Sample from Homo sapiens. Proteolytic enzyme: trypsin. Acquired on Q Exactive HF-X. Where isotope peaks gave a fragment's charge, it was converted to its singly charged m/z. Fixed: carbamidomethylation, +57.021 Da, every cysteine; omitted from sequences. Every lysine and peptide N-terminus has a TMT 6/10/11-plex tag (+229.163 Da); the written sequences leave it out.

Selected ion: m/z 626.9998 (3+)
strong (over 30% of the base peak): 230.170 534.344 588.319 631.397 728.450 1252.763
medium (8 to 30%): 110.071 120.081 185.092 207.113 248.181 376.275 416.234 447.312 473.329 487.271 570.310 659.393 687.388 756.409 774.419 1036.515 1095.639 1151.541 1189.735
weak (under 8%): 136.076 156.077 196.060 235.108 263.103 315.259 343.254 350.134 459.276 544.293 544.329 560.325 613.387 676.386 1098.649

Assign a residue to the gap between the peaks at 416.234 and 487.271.
The separation is 71.037, consistent with alanine (A) at residue mass 71.037.

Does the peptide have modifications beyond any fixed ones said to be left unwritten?
No, none to report.

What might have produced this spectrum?
GEATVSFDDPPSAK (99%)

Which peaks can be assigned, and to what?
376.275: y1 | 447.312: y2 | 534.344: y3 | 631.397: y4 | 728.450: y5 | 416.234: b2 | 487.271: b3 | 588.319: b4 | 687.388: b5 | 774.419: b6 | 1036.515: b8 | 1151.541: b9 | 613.387: y4-H2O | 570.310: b4-H2O | 756.409: b6-H2O | 459.276: a3 | 560.325: a4 | 659.393: a5 | 185.092: int PS | 207.113: int SF-CO | 235.108: int SF | 263.103: int FD | 350.134: int SFD | 120.081: imm. F | 230.170: cleaved tag

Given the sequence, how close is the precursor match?
The calculated value is m/z 626.9998, and the resulting error is 0.0 ppm.